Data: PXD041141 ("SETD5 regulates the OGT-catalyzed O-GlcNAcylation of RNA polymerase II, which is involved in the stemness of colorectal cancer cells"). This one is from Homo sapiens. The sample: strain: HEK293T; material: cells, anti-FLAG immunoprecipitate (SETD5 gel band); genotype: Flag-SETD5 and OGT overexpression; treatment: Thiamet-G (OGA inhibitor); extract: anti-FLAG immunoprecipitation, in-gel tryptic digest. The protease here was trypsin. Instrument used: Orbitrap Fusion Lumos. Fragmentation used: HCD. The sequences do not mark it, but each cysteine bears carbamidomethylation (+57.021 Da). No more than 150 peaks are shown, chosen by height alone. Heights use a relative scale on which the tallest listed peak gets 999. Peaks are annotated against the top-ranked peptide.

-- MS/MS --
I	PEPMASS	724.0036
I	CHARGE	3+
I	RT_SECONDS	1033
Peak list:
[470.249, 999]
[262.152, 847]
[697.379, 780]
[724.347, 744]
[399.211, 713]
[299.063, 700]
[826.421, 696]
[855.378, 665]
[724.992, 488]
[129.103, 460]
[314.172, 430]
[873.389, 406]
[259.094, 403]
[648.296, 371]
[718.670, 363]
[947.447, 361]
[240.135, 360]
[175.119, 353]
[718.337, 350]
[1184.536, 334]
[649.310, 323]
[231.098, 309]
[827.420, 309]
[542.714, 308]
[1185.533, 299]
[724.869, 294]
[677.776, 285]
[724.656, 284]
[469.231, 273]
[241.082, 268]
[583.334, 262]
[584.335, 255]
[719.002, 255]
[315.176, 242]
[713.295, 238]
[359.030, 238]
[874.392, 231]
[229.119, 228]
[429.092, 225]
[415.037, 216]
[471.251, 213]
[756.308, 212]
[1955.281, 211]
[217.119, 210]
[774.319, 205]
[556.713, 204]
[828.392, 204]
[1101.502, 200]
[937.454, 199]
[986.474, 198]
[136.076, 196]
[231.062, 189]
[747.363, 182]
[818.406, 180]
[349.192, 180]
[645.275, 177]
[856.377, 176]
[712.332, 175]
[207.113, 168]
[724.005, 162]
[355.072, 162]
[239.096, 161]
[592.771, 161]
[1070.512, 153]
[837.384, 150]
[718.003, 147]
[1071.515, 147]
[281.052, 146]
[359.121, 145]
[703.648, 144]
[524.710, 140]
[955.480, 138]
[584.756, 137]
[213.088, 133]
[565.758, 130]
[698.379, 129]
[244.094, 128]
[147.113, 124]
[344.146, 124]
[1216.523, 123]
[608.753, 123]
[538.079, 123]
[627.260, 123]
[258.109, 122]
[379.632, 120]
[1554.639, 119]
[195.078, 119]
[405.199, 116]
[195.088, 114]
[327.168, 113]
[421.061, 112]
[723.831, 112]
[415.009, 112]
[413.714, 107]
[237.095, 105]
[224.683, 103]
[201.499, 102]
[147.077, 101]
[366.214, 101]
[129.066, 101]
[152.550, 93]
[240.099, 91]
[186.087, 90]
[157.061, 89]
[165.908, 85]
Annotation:
y1	175.12
y2	262.15
y3	399.21
y4	470.25
y5	583.33
y6	697.38
y6++	349.19
y7	826.42
y7++	413.71
y10	1184.54
y10++	592.77
y11++	649.31
b2	259.09
b5	645.28
b6	774.32
b7	873.39
b8	986.47
b9	1101.50
b10	1216.52
y7-NH3++	405.20
y8-NH3	937.45
y8-NH3++	469.23
y16-H2O++	947.45
b2-H2O	241.08
b5-H2O	627.26
b6-H2O	756.31
b7-H2O	855.38
a2	231.10
prec-H2O+++	718.00
prec+++	724.01
int(EV)	229.12
int(DD)	231.06
int(QE-H2O)	240.10
int(DQ)	244.09
int(QE)	258.11
int(IDD)	344.15
int(DDQ)	359.12
y4 M+1	471.25
y6 M+1	698.38
prec-H2O+++ M+1	718.34
prec-H2O+++ M+2	718.67
prec-H2O+++ M+3	719.00
y7 M+1	827.42
b7-H2O M+1	856.38
b7 M+1	874.39
y10 M+1	1185.53
Match: EEEKEEVIDDQENLAHSR
Confidence in the match: 99%
Mods: none | Elemental formula: C88H140N26O38 | Calculated mass: 2168.9822 Da | Precursor error: +3.1 ppm | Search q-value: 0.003 | From protein: Histone-lysine N-methyltransferase SETD5 (SETD5, Q9C0A6) | Residues: 490-507 | Order not fixed by the main ion series: E3-E5